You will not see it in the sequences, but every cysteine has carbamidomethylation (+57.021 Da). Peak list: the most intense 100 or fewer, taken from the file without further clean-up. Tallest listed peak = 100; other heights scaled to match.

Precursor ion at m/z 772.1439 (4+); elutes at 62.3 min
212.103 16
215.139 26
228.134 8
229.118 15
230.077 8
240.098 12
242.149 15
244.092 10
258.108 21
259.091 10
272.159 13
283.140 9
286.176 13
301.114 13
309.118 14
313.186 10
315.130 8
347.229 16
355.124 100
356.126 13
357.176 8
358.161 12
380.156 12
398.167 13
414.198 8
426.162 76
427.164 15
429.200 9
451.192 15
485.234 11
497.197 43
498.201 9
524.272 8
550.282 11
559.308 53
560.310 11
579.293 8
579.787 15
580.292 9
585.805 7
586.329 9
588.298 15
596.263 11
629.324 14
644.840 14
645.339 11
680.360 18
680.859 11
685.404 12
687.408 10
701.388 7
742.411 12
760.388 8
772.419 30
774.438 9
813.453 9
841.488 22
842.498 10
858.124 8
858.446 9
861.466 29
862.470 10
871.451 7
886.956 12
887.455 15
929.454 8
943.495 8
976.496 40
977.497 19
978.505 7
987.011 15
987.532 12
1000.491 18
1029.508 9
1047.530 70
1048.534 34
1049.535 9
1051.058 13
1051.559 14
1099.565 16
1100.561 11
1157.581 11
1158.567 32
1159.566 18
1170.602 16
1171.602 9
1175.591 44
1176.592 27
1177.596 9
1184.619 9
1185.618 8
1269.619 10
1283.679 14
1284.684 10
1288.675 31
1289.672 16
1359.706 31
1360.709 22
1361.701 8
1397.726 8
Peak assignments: y3 347.23; y5 559.31; y6 687.41; y7 774.44; y8 861.47; y9 976.50; y10 1047.53; y10(2+) 524.27; y11 1175.59; y11(2+) 588.30; y12 1288.68; y12(2+) 644.84; y13 1359.71; y13(2+) 680.36; y17(2+) 858.45; y18(2+) 886.96; y19(2+) 943.50; y20(2+) 987.01; y21(2+) 1051.06; b3 258.11; y11-H2O 1157.58; y11-NH3 1158.57; y11-H2O(2+) 579.29; y11-NH3(2+) 579.79; b3-H2O 240.10; b4-H2O 355.12; b5-H2O 426.16; b6-H2O 497.20; b7-H2O 596.26; int. LGG 228.13; int. VE 229.12; int. GGD 230.08; int. IQ 242.15; int. GAD 244.09; int. EE 259.09; int. GGDA 301.11; int. AIQ 313.19; int. QAD 315.13; int. DAAV 357.18; int. VEE 358.16; int. AVEE 429.20; b4-H2O iso1 356.13; b5-H2O iso1 427.16; b6-H2O iso1 498.20; y5 iso1 560.31; y11-NH3(2+) iso1 580.29; y12(2+) iso1 645.34; y13(2+) iso1 680.86; y8 iso1 862.47; y18(2+) iso1 887.46; y9 iso1 977.50; y9 iso2 978.51; y10 iso1 1048.53; y10 iso2 1049.54; y21(2+) iso1 1051.56; y11-NH3 iso1 1159.57; y11 iso1 1176.59; y11 iso2 1177.60; y12 iso1 1289.67; y13 iso1 1360.71; y13 iso2 1361.70
Best match: EGADAAVEEIKSLGGDAIAIQADSSKPDSIK
Conf.: very high
Molecular formula: C130H217N35O51
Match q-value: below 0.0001
Organism: Phaeodactylum tricornutum
Observed mass: 3084.546 Da
Stretches of unproven order: E1-A3, D4-I10, G15-I18, P27-D28, S29-K31

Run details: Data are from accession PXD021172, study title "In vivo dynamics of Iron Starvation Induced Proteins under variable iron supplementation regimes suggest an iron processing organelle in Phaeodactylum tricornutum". The material is from Phaeodactylum tricornutum. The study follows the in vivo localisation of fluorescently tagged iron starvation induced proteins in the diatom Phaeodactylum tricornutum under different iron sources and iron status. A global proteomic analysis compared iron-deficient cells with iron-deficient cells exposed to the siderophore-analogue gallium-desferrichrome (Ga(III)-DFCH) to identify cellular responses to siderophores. Experimental condition: material: cells. Digestion: trypsin. Run on Q Exactive Plus.